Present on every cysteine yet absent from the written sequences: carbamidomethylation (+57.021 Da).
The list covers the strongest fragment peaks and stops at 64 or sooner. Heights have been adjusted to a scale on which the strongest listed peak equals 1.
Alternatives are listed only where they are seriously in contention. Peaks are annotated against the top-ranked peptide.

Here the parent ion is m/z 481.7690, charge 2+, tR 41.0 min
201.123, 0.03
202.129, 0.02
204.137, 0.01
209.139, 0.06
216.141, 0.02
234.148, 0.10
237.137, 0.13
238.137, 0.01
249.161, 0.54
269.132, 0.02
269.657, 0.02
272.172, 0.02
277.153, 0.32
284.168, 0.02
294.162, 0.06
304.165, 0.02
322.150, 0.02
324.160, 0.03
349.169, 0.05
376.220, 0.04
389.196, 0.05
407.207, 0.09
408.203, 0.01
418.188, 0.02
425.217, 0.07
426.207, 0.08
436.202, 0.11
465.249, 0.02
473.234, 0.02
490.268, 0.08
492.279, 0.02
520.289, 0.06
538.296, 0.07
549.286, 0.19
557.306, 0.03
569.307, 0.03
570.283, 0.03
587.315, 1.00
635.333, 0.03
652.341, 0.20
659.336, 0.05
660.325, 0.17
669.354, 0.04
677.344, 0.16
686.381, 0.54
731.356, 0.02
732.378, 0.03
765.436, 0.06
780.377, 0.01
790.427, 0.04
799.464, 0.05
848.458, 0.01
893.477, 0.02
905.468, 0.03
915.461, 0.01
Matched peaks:
- y2 +ER, 304.165
- y4 +SV, 490.268
- y5 +P, 587.315
- y5(2+), 294.162
- y6 +V, 686.381
- y7 +I, 799.464
- b2 +YI, 277.153
- b3 +V, 376.220
- y4-NH3, 473.234
- y5-H2O, 569.307
- y5-NH3, 570.283
- y6-NH3, 669.354
- a2, 249.161
Candidate peptides:
1) YIVPSVER [99%]
PTMs: none; Precursor error: +0.2 ppm; Intensity explained: 55%; Bond coverage: 5 of 7; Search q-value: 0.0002; Source protein: alcohol dehydrogenase (NADP(+)) (GSONMT00075299001, A0A060WMU5); Taxon: Oncorhynchus mykiss; Order not shown by the fragments: S5-V6, E7-R8

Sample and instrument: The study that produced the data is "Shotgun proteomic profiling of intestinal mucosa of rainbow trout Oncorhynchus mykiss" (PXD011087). The sample under study is from Oncorhynchus mykiss. Sample conditions: material: posterior intestinal mucosa; treatment: Yersinia ruckeri biotype 1 (CSF007-82) bath exposure; time: 3 days post exposure; extract: FASP tryptic digest. Digestion protease: trypsin. Instrument of acquisition: TripleTOF 5600.